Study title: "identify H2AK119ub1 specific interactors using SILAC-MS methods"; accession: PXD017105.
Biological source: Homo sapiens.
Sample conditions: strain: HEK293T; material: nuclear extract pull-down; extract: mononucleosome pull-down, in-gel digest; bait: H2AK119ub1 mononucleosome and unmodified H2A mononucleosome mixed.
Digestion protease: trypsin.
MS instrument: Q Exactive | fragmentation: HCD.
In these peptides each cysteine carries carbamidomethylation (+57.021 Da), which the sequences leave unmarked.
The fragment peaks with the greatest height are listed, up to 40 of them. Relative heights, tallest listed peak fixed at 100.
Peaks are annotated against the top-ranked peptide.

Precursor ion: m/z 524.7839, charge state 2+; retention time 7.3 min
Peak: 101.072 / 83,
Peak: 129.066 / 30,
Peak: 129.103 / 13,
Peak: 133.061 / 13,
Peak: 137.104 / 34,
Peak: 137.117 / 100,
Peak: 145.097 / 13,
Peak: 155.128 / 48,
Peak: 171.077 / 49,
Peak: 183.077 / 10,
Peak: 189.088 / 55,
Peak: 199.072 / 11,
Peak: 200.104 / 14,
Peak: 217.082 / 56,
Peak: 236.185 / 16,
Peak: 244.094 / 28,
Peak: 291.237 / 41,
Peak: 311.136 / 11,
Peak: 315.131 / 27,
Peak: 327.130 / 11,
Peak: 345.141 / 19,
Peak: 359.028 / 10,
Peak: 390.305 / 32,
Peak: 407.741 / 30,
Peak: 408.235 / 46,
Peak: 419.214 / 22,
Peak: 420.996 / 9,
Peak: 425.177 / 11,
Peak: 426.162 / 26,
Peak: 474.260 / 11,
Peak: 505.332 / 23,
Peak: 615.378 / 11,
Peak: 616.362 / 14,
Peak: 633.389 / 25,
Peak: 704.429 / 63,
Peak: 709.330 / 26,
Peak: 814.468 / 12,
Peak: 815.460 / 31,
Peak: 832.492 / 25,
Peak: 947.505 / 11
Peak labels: y1 +K(+8.01) 155.128, y2 +K(+8.01) 291.237, y3 +V 390.305, y4 +D 505.332, y5 +Q 633.389, y6 +A 704.429, y7 +Q 832.492, y8 +D 947.505, y8²⁺ 474.260, b2 +TD 217.082, b3 +Q 345.141, y1-H2O 137.117, y5-H2O 615.378, y5-NH3 616.362, y7-H2O 814.468, y7-NH3 815.460, y7-H2O²⁺ 407.741, y7-NH3²⁺ 408.235, b2-H2O 199.072, b3-H2O 327.130, a2 189.088, internal QA 200.104, internal VK(+8.01) 236.185, internal DQ 244.094, internal DQA 315.131, immonium Q 101.072
Plausible peptides:
- TDQAQDVK(+8.01)K(+8.01)	confident
Chemical formula: C30[13C]12H73N9[15N]4O17
Theoretical neutral mass: 1047.5531 Da
Bond coverage: 8 of 8
Protein: Signal recognition particle 9 kDa protein (SRP9, P49458)
Measured neutral mass: 1047.553 Da